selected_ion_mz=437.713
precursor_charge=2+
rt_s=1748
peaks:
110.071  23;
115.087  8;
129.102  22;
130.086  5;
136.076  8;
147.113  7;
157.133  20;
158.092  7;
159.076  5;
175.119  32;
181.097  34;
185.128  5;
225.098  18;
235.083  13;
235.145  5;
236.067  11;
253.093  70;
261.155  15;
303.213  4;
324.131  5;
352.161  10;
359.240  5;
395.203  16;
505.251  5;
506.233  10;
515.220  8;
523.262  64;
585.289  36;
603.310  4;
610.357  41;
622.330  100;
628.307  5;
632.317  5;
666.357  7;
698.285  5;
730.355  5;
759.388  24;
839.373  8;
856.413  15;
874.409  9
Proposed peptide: DHVQGYR (confidence 0.99)
Mods: none
Explained intensity: 57%
Backbone bonds with an ion: 5 of 6
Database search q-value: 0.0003
Measured neutral mass: 873.411 Da
Stretches of unproven order: G5-Y6
Interpreted peaks:
ion	m/z
y(1) +R	175.12
y(3) +GY	395.20
y(4) +Q	523.26
y(5) +V	622.33
y(6) +H	759.39
b(2) +DH	253.09
b(3) +V	352.16
y(1)-NH3	158.09
y(4)-H2O	505.25
y(4)-NH3	506.23
b(2)-H2O	235.08
a(2)	225.10
H immonium	110.07
Y immonium	136.08

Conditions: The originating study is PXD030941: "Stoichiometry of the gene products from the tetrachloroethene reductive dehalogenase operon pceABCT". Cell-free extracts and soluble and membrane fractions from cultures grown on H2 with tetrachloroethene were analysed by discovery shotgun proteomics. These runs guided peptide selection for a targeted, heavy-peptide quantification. Protease for the digest: trypsin. Run on Orbitrap Exploris 480.